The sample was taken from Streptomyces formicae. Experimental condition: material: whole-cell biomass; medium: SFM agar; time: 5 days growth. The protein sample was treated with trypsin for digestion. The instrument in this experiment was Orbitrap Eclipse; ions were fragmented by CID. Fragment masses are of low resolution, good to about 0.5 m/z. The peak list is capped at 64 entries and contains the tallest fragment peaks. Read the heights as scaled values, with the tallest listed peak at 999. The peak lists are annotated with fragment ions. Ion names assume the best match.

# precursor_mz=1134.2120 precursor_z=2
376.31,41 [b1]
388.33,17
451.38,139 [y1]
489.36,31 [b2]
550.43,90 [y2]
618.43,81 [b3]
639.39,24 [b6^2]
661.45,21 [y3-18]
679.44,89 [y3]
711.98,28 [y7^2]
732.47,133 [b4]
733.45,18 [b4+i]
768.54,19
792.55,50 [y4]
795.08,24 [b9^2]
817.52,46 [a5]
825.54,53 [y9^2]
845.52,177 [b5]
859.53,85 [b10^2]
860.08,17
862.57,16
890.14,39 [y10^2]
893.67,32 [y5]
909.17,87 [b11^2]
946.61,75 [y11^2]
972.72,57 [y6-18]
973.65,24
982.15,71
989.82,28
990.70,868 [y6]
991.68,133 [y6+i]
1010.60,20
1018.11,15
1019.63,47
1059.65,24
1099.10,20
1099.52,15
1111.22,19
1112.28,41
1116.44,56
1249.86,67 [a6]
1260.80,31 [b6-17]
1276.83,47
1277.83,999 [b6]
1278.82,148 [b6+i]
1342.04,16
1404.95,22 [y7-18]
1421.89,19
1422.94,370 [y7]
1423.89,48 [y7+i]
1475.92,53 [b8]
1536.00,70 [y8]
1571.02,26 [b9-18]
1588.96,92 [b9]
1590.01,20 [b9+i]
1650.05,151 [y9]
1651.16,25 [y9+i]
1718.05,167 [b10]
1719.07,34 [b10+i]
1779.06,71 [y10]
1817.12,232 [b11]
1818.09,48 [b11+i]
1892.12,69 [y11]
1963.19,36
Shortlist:
1. [+304.2071]-ALENIK[+304.2071]PTLEVK[+304.2071], 0.99
Modifications: a TMTpro tag on the N-terminus, a TMTpro tag on K6 and a TMTpro tag on K12
Elemental formula: C85[13C]21H182N18[15N]6O28
Protein's organism: Streptomyces formicae
Residues whose order the peaks leave open: none